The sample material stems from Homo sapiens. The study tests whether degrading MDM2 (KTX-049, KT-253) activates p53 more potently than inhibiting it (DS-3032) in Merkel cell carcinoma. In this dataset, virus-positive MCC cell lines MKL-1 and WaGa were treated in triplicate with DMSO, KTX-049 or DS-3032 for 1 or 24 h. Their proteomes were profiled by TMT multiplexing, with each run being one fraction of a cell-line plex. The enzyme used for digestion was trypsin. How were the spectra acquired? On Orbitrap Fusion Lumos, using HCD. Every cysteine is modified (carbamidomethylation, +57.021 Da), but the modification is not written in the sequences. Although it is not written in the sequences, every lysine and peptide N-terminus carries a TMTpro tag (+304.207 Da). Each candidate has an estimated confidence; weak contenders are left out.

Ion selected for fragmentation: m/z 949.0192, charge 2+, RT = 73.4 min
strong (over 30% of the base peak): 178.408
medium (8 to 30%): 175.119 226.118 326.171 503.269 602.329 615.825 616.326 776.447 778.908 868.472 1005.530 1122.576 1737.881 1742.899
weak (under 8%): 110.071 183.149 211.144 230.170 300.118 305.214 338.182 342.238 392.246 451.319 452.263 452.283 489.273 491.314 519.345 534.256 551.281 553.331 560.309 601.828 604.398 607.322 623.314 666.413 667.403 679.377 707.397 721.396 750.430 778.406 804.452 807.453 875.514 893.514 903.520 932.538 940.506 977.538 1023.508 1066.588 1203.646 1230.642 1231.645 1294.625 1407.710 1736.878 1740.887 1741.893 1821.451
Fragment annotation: 868.472 [b5], 1005.530 [b6], 326.171 [internal-PID], 615.825 [b8++], 342.238 [y3], 110.071 [H immonium], 977.538 [a6], 667.403 [y6], 551.281 [internal-PQPID], 778.406 [b11++], 940.506 [precursor-NH3++], 1230.642 [b8], 452.283 [b1], 553.331 [b2], 305.214 [intact tag], 666.413 [b3]
Rank 1: FTISDHPQPIDPLL
Posterior probability: 0.99
Molecular formula: C82[13C]7H138N18[15N]2O25
Mass error: -4.2 ppm
Matched intensity: 25%
Cleavages seen: 7 of 13
Precursor neutral mass: 1896.024 Da
Peptide ends: one end was not made by the enzyme
Residues whose order the peaks leave open: S4-D5, P7-Q8, P9-D11, P12-L14